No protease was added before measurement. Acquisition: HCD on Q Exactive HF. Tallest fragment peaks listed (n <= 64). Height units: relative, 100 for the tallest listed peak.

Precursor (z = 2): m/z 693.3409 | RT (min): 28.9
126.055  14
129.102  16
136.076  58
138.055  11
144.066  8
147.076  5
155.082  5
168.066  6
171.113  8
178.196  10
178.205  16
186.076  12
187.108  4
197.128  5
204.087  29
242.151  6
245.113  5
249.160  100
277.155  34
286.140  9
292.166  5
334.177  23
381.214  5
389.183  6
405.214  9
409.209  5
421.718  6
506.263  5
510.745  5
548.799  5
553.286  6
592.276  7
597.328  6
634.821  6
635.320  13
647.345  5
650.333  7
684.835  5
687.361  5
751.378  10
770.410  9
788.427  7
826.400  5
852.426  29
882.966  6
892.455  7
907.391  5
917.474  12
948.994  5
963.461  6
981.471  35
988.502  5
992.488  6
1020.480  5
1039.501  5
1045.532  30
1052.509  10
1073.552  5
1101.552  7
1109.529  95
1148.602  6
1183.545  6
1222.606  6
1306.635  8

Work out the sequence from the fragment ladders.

A precursor at m/z 693.3409 with charge 2+ means a neutral mass of 1384.667 Da.

y series read C-terminus first; origin at water plus a proton (19.018):
y? 650.333: +631.315 = a gap that this step does not resolve
y? 751.378: +101.045 = T
y? 852.426: +101.048 = T
y? 981.471: +129.045 = E
y? 1052.509: +71.038 = A
y? 1109.529: +57.020 = G
y? 1222.606: +113.077 = L/I
Gap from the last y ion to MH+: 163.07 = Y

Beginning at a proton (1.007), read the b ions from the N-terminus:
b2 277.155: +276.148 = tentatively L/I + Y, order unknown
b3 334.177: +57.022 = G
b4 405.214: +71.037 = A
b? 892.455: +487.241 = a gap that this step does not resolve
b? 1183.545: +291.090 = a gap that this step does not resolve
From the final b ion to the whole peptide (MH+ minus water): 184.12 = tentatively A + L/I, order unknown

b 892.455 plus y 650.333 differs from the neutral mass plus two protons by 156.11 = R

Together the steps give YLGAETTR[291.090 Da][184.12 Da], with each open stretch written as its mass. L stands for leucine or isoleucine, which have the same mass.

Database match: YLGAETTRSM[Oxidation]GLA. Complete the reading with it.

The gap of 291.090 is SM[Oxidation]G, calculated 291.089.
The gap of 184.12 is LA, calculated 184.121.
The peptide's calculated mass is 1384.666 Da.

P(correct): 99%
Marked peaks: {"136.076": "immonium Y", "171.113": "int. LG", "242.151": "y3-H2O", "249.160": "a2", "277.155": "b2", "334.177": "b3", "389.183": "y4-H2O", "405.214": "b4", "592.276": "b11++", "650.333": "y6", "684.835": "precursor-NH3++", "751.378": "y7", "788.427": "y8-CH4SO", "852.426": "y8", "892.455": "b8", "917.474": "y9-CH4SO", "963.461": "y9-H2O", "981.471": "y9", "988.502": "y10-CH4SO", "1045.532": "y11-CH4SO", "1052.509": "y10", "1109.529": "y11", "1183.545": "b11", "1222.606": "y12"}